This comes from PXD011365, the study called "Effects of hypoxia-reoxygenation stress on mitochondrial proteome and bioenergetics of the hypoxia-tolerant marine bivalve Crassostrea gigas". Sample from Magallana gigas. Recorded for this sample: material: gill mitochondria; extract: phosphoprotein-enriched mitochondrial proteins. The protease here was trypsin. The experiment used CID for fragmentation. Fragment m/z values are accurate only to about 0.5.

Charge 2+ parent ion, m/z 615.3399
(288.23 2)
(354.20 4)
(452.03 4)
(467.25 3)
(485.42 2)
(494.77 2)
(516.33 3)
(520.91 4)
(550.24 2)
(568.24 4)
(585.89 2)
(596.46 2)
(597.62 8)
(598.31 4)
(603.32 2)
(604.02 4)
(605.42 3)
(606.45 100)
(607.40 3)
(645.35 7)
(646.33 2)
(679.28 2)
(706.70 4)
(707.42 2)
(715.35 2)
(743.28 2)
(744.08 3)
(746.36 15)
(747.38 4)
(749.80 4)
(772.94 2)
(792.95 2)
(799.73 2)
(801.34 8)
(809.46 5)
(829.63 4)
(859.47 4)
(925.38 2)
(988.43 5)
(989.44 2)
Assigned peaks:
- y2 +IR, 288.23
- y4 +DL, 516.33
- y5 +E, 645.35
- y6 +T, 746.36
- y7 +L, 859.47
- y8 +E, 988.43
- b3-NH3, 354.20
- b4-NH3, 467.25
- b5-NH3, 568.24
- a7, 801.34
- prec-H2O^2, 606.45
- y5 13C, 646.33
- y6 13C, 747.38
- y8 13C, 989.44
Candidate: QIELTEDLIR (confidence 0.99)
Molecular formula: C53H92N14O19 | Calculated monoisotopic mass: 1228.6663 Da | Share of listed intensity explained: 69% | Observed mass: 1228.665 Da